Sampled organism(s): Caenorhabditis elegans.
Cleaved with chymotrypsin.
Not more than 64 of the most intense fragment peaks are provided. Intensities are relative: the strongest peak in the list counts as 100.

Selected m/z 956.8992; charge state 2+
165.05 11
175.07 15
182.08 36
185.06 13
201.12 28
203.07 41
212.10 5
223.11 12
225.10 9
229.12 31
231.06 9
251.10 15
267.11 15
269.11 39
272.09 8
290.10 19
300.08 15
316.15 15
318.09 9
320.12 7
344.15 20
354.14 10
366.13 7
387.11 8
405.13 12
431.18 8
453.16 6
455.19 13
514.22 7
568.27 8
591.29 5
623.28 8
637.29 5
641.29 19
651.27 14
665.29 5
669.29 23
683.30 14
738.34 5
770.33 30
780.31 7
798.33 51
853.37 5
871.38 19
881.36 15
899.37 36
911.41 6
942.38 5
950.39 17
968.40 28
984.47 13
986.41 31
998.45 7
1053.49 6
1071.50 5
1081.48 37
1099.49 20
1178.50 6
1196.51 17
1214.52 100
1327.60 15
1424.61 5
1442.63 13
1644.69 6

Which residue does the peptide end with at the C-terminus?
The residue is tyrosine (Y).

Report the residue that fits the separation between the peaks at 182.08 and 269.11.
For a gap of 87.03, the match is serine (S), with residue mass 87.03.

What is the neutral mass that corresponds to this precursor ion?
A neutral mass of 1911.784 Da follows from (m/z − 1.00728) × 2.

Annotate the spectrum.
- 182.08: y1+
- 269.11: y2+
- 231.06: b2+
- 344.15: b3+
- 669.29: b6+
- 798.33: b7+
- 899.37: b8+
- 986.41: b9+
- 1099.49: b10+
- 1214.52: b11+
- 1327.60: b12+
- 1442.63: b13+
- 1644.69: b15+
- 251.10: y2-H2O+
- 366.13: y3-H2O+
- 453.16: y4-H2O+
- 514.22: b5-H2O+
- 651.27: b6-H2O+
- 780.31: b7-H2O+
- 881.36: b8-H2O+
- 968.40: b9-H2O+
- 1081.48: b10-H2O+
- 1196.51: b11-H2O+
- 1424.61: b13-H2O+
- 203.07: a2+
- 316.15: a3+
- 641.29: a6+
- 770.33: a7+
- 871.38: a8+
- 1071.50: a10+
- 201.12: int(SL)
- 225.10: int(SH)
- 229.12: int(DL)
- 267.11: int(HE)
- 272.09: int(SDS-H2O)
- 290.10: int(SDS)
- 300.08: int(DSD-H2O)
- 318.09: int(DSD)
- 354.14: int(SHE)
- 405.13: int(DSDS)
- 431.18: int(DLDS)
- 455.19: int(TSHE)

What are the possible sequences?
DDLTSHETSLDLDSDSY
ID confidence: 0.99